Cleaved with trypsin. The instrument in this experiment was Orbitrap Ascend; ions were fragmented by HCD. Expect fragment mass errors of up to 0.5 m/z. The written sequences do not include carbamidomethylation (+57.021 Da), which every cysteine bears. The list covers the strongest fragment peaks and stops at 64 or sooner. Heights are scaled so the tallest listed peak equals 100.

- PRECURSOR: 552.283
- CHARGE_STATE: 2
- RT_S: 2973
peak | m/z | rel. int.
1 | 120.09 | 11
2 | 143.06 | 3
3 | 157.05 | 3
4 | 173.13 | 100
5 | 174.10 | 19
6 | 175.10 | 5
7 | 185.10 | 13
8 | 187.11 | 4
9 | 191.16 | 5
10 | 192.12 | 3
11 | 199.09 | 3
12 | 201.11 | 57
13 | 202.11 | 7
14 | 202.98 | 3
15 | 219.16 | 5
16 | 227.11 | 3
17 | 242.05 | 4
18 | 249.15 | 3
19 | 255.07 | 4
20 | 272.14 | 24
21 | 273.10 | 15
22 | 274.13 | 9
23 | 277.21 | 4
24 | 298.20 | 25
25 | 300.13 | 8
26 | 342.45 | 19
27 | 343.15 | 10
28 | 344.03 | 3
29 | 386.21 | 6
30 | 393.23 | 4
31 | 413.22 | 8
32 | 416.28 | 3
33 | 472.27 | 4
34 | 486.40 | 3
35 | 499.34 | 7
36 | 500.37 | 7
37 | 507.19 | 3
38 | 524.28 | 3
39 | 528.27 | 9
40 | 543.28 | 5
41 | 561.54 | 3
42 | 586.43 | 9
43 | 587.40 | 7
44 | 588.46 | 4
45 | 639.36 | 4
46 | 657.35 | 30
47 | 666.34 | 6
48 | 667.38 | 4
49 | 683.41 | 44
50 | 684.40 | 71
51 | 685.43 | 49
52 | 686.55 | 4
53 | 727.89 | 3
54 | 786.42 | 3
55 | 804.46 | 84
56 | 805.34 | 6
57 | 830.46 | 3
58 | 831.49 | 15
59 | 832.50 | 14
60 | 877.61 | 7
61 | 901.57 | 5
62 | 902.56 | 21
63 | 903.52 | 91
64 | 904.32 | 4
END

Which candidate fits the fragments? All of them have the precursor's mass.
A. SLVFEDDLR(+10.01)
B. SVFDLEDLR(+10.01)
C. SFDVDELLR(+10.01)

SLVFEDDLR(+10.01), candidate A.

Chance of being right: 99%
Fragment matches: y1 at 185.10; y2 at 298.20; y3 at 413.22; y4 at 528.27; y5 at 657.35; y6 at 804.46; y7 at 903.52; b2 at 201.11; b3 at 300.13; y5-H2O at 639.36; y6-H2O at 786.42; a2 at 173.13; a3 at 272.14; precursor-H2O(2+) at 543.28; immonium F at 120.09; y6 13C at 805.34